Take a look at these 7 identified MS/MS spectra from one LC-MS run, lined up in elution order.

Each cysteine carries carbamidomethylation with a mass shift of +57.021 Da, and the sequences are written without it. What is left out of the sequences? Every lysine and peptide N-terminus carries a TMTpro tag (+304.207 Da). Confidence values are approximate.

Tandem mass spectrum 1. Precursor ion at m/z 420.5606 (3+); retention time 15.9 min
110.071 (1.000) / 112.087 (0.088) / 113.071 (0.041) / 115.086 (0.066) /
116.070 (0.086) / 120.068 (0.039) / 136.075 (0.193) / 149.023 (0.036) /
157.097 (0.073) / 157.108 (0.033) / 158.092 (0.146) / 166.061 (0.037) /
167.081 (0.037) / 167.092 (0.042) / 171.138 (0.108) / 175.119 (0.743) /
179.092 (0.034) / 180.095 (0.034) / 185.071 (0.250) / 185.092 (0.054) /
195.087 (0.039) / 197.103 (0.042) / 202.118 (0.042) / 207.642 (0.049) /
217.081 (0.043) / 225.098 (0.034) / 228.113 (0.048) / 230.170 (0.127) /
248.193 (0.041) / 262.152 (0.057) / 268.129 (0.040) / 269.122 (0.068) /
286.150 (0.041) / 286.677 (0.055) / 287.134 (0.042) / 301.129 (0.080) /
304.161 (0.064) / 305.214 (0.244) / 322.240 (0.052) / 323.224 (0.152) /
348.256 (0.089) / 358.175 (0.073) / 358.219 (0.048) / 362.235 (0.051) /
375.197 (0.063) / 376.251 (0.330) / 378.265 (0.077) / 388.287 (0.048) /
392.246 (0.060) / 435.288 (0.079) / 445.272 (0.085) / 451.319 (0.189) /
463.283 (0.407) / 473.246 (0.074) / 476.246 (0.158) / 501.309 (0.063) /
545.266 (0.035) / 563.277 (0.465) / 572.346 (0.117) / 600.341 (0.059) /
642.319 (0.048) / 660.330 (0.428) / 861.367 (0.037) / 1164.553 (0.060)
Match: ASHPSTAER (prob. 0.99)
Molecular formula: C46[13C]7H87N15[15N]2O18
Backbone bonds with an ion: 8 of 8
Protein match: Mannosyl-oligosaccharide glucosidase (Mogs, Q80UM7)
Protein's organism: Mus musculus
Precursor neutral mass: 1258.660 Da
Peaks accounted for: 110.071 (imm(H)) | 112.087 (imm(R-NH3)) | 157.097 (int PS-CO) | 157.108 (y1-H2O) | 158.092 (y1-NH3) | 167.081 (int PS-H2O) | 175.119 (y1) | 185.092 (int PS) | 197.103 (int SH-CO) | 225.098 (int SH) | 286.150 (y2-H2O) | 287.134 (y2-NH3) | 304.161 (y2) | 305.214 (whole tag) | 348.256 (a1) | 358.175 (y3-NH3) | 375.197 (y3) | 376.251 (b1) | 435.288 (a2) | 445.272 (b2-H2O) | 463.283 (b2) | 476.246 (y4) | 545.266 (y5-H2O) | 563.277 (y5) | 572.346 (a3) | 600.341 (b3) | 642.319 (y6-H2O) | 660.330 (y6)

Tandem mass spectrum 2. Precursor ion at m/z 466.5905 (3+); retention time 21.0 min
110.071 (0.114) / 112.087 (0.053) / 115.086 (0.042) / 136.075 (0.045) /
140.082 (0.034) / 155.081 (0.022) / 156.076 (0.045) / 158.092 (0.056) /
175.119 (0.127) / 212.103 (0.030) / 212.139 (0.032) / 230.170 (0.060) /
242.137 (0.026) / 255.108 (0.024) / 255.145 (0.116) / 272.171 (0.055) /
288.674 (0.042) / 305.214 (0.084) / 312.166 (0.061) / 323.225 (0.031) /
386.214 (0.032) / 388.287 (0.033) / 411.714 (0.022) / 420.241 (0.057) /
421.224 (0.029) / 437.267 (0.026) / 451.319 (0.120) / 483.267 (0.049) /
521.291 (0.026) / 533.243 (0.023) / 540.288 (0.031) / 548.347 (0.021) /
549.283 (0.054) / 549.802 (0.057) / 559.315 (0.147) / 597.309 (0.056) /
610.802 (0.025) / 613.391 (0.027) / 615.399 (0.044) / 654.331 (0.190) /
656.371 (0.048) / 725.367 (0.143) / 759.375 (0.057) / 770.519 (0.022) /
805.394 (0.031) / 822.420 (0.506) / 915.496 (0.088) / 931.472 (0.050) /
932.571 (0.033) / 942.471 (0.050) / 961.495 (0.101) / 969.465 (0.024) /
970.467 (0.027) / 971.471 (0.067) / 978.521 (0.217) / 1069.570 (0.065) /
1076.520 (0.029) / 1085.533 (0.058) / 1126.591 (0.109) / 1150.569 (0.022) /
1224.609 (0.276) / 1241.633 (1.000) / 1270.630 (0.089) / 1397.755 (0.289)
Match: DRPAGGGPGGPR (prob. 0.99)
Molecular formula: C52[13C]7H97N19[15N]2O18
Backbone bonds with an ion: 11 of 11
Protein match: E3 ubiquitin-protein ligase ZNRF2 (Znrf2, Q71FD5)
Protein's organism: Mus musculus
Precursor neutral mass: 1396.750 Da
Peaks accounted for: 112.087 (imm(R-NH3)) | 155.081 (int GP) | 158.092 (y1-NH3) | 175.119 (y1) | 212.103 (int GGP) | 242.137 (y5^2) | 255.145 (y2-NH3) | 272.171 (y2) | 288.674 (b2^2) | 305.214 (whole tag) | 312.166 (y3-NH3) | 386.214 (y4) | 411.714 (y10^2) | 420.241 (b1) | 421.224 (b6-NH3^2) | 483.267 (y5) | 540.288 (y6) | 548.347 (a2) | 559.315 (b2-NH3) | 597.309 (y7) | 654.331 (y8) | 656.371 (b3-NH3) | 725.367 (y9) | 805.394 (y10-NH3) | 822.420 (y10) | 915.496 (b7) | 961.495 (y11-NH3) | 978.521 (y11) | 1069.570 (b9) | 1126.591 (b10) | 1397.755 (precursor)

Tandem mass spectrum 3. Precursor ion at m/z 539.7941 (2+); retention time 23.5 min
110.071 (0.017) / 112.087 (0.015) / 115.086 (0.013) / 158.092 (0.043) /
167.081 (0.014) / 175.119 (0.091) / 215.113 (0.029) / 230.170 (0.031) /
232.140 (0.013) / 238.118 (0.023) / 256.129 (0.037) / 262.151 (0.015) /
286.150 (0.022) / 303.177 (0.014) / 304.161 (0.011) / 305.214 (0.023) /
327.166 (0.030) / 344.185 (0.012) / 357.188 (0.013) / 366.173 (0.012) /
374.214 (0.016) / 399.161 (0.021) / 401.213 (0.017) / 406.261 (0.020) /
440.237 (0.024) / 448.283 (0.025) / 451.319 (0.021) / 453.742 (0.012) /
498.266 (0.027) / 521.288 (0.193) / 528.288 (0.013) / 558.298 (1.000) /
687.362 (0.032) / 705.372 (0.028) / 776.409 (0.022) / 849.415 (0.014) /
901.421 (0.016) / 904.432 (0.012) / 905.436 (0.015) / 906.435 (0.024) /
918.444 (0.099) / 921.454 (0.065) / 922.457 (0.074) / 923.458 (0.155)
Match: TDPSAAGR (prob. 0.99)
Molecular formula: C38[13C]7H76N12[15N]2O16
Backbone bonds with an ion: 6 of 7
Protein match: E1A-binding protein p400 (Ep400, Q8CHI8)
Protein's organism: Mus musculus
Precursor neutral mass: 1077.574 Da
Peaks accounted for: 112.087 (imm(R-NH3)) | 158.092 (y1-NH3) | 175.119 (y1) | 215.113 (y2-NH3) | 232.140 (y2) | 238.118 (int PSA-H2O) | 256.129 (int PSA) | 286.150 (y3-NH3) | 303.177 (y3) | 305.214 (whole tag) | 327.166 (int PSAA) | 357.188 (y4-NH3) | 374.214 (y4) | 406.261 (b1) | 521.288 (b2) | 558.298 (y6) | 687.362 (b4-H2O) | 705.372 (b4) | 776.409 (b5)

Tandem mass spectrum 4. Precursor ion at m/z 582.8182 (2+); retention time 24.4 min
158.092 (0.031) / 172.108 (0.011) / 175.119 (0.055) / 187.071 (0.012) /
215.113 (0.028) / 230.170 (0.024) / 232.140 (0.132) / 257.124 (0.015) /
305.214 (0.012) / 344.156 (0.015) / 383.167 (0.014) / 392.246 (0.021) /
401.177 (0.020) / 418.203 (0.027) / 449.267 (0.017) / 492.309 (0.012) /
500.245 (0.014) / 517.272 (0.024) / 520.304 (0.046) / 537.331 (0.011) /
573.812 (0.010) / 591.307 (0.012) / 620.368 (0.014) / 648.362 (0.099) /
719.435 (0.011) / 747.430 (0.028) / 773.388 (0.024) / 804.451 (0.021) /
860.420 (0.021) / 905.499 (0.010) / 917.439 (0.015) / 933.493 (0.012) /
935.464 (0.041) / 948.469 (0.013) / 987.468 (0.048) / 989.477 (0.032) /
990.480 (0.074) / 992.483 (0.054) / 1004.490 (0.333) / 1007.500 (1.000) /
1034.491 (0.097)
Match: SGAQVGEGR (prob. 0.99)
Molecular formula: C41[13C]7H82N14[15N]2O17
Backbone bonds with an ion: 8 of 8
Protein match: Lysyl oxidase homolog 4 (Loxl4, Q924C6)
Protein's organism: Mus musculus
Precursor neutral mass: 1163.622 Da
Peaks accounted for: 158.092 (y1-NH3) | 175.119 (y1) | 215.113 (y2-NH3) | 232.140 (y2) | 257.124 (int GAQ) | 305.214 (whole tag) | 344.156 (y3-NH3) | 392.246 (b1) | 401.177 (y4-NH3) | 418.203 (y4) | 449.267 (b2) | 492.309 (a3) | 500.245 (y5-NH3) | 517.272 (y5) | 520.304 (b3) | 573.812 (precursor-H2O^2) | 620.368 (a4) | 648.362 (b4) | 719.435 (a5) | 747.430 (b5) | 773.388 (y8) | 804.451 (b6) | 905.499 (a7) | 933.493 (b7)

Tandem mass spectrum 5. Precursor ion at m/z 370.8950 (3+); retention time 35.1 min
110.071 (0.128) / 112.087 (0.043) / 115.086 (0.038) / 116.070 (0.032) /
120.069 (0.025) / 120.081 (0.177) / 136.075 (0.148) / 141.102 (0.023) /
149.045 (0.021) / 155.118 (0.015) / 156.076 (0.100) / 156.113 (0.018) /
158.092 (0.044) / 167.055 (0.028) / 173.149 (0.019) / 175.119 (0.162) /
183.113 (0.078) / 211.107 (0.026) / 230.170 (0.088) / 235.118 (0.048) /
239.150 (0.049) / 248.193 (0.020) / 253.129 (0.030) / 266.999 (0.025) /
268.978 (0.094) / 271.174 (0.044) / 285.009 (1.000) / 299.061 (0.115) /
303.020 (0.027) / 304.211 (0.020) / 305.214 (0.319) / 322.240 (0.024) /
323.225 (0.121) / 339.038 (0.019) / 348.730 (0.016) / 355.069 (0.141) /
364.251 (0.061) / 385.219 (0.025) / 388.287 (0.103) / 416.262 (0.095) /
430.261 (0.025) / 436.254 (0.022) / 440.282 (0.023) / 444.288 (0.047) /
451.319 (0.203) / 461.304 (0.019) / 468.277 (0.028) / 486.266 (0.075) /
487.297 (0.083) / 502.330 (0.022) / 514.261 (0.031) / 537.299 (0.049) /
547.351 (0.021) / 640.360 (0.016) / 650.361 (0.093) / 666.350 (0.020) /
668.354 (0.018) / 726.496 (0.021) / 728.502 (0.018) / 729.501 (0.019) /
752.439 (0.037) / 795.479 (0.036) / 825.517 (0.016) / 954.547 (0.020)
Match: RYAGALR (prob. 0.99)
Molecular formula: C43[13C]7H84N14[15N]2O12
Backbone bonds with an ion: 5 of 6
Protein match: Ubiquitin carboxyl-terminal hydrolase 14 (Usp14, Q9JMA1)
Protein's organism: Mus musculus
Precursor neutral mass: 1109.663 Da
Peaks accounted for: 112.087 (imm(R-NH3)) | 136.075 (imm(Y)) | 158.092 (y1-NH3) | 175.119 (y1) | 271.174 (y2-NH3) | 305.214 (whole tag) | 416.262 (y4) | 487.297 (y5) | 650.361 (y6) | 752.439 (b4)

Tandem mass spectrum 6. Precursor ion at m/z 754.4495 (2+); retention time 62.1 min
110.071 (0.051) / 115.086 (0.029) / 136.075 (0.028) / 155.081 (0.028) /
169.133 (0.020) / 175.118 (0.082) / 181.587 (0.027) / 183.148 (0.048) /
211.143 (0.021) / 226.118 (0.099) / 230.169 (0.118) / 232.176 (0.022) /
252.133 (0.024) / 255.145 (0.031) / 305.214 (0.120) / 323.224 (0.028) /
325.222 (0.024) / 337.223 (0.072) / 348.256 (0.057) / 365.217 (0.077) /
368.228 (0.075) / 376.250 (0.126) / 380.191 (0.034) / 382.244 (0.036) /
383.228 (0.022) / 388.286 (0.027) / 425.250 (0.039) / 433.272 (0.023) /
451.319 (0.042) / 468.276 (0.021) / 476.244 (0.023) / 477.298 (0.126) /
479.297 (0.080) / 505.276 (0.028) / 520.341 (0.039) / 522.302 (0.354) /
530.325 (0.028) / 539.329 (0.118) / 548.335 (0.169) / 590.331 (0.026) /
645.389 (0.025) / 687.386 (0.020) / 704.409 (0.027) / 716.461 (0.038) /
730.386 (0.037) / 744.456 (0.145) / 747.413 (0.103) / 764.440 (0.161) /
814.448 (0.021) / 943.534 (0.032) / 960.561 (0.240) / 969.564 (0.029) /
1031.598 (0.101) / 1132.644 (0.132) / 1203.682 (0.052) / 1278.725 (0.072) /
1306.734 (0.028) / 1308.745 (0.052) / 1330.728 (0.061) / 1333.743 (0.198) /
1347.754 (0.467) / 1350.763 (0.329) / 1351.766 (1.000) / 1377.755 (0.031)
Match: ATAPVPQPGPIR (prob. 0.99)
Molecular formula: C62[13C]7H115N17[15N]2O18
Backbone bonds with an ion: 7 of 11
Protein match: RNA exonuclease 4 (Rexo4, Q6PAQ4)
Protein's organism: Mus musculus
Precursor neutral mass: 1506.884 Da
Peaks accounted for: 175.118 (y1) | 252.133 (int PGP) | 305.214 (whole tag) | 348.256 (a1) | 365.217 (int APVP) | 368.228 (y3-NH3) | 376.250 (b1) | 380.191 (int PQPG) | 425.250 (y4-NH3) | 477.298 (b2) | 520.341 (a3) | 522.302 (y5-NH3) | 530.325 (b3-H2O) | 539.329 (y5) | 548.335 (b3) | 590.331 (int PQPGPI) | 645.389 (b4) | 716.461 (a5) | 744.456 (b5) | 747.413 (y7-NH3) | 764.440 (y7) | 943.534 (y9-NH3) | 960.561 (y9) | 969.564 (b7) | 1031.598 (y10) | 1132.644 (y11)

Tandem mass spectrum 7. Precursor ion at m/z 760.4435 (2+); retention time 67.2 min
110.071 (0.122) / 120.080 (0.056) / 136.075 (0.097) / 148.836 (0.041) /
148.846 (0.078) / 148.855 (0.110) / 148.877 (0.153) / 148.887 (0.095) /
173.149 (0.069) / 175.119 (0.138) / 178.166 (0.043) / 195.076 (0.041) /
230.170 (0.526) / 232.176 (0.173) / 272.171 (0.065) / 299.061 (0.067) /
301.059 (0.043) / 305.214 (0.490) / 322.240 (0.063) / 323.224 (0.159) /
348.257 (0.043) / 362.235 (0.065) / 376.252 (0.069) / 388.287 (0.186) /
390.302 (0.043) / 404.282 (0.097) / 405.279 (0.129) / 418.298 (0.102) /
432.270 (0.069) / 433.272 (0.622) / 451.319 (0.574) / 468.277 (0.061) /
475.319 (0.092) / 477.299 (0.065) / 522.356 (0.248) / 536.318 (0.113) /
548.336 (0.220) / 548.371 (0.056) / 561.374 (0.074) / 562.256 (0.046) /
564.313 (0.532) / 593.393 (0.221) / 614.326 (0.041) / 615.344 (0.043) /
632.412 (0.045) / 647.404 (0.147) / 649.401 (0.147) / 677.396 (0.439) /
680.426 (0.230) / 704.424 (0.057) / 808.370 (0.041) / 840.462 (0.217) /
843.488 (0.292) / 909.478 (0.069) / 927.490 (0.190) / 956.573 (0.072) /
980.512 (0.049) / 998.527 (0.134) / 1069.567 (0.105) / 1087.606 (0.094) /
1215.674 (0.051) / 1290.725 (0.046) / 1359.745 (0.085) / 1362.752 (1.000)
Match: QMIYSAAK (prob. 0.99)
Molecular formula: C56[13C]14H116N12[15N]4O18S
Backbone bonds with an ion: 7 of 7
Protein match: Protein PRRC1 (Prrc1, Q3UPH1)
Protein's organism: Mus musculus
Precursor neutral mass: 1518.872 Da
Peaks accounted for: 136.075 (imm(Y)) | 305.214 (whole tag) | 405.279 (a1) | 433.272 (b1) | 451.319 (y1) | 522.356 (y2) | 536.318 (a2) | 564.313 (b2) | 593.393 (y3) | 649.401 (a3) | 677.396 (b3) | 680.426 (y4) | 840.462 (b4) | 843.488 (y5) | 909.478 (b5-H2O) | 927.490 (b5) | 956.573 (y6) | 980.512 (b6-H2O) | 998.527 (b6) | 1069.567 (b7) | 1087.606 (y7)

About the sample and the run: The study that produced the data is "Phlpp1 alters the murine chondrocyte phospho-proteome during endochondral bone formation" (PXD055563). Taxon: Mus musculus. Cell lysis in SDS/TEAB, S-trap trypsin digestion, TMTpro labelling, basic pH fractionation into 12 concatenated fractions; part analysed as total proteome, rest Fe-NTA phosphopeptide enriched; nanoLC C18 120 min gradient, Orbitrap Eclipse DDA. The peptides come from proteins digested with trypsin.